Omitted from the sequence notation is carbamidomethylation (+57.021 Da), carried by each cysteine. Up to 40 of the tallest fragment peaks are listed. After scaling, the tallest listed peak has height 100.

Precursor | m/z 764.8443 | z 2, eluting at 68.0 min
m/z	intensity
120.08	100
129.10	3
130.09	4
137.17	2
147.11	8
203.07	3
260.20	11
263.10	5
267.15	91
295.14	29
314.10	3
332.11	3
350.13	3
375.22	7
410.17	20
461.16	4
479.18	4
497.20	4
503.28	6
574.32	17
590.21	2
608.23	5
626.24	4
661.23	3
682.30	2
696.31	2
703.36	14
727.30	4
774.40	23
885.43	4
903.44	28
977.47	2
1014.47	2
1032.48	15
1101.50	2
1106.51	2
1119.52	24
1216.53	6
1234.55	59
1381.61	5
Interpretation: FFDSEEAEAQDLK
Confidence in the match: 0.99
Other contenders: -
PTMs: none; Chemical formula: C67H97N15O26; Error: +0.7 ppm; Explained intensity: 94%; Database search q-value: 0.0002; From protein: PCI domain-containing protein (WBGene00304257, A0A8R1Z714); Protein's organism: Pristionchus pacificus; Measured neutral mass: 1527.674 Da; Stretches of unproven order: none
Peak labels: 120.08 = F immonium, 129.10 = y1-H2O, 130.09 = y1-NH3, 147.11 = y1, 203.07 = internal DS, 260.20 = y2, 263.10 = internal FD, 267.15 = a2, 295.14 = b2, 350.13 = internal FDS, 375.22 = y3, 410.17 = b3, 497.20 = b4, 503.28 = y4, 574.32 = y5, 608.23 = b5-H2O, 626.24 = b5, 682.30 = y12-H2O++, 703.36 = y6, 774.40 = y7, 885.43 = y8-H2O, 903.44 = y8, 1014.47 = y9-H2O, 1032.48 = y9, 1101.50 = y10-H2O, 1119.52 = y10, 1216.53 = y11-H2O, 1234.55 = y11, 1381.61 = y12

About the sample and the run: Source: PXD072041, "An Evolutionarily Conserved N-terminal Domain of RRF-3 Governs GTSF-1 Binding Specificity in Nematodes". The study's record names Caenorhabditis briggsae and Pristionchus pacificus. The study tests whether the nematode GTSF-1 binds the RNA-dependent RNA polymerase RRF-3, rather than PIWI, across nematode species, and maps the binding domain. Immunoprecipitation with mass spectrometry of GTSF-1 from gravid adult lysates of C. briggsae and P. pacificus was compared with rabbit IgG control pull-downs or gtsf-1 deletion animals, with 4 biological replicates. Sample details: material: whole animals (gravid adults); genotype: wild type; treatment: IgG control (rabbit IgG); time: adult; extract: immunoprecipitation. The protease used was trypsin. Peptides were fragmented with HCD and the spectra were recorded on Q Exactive Plus.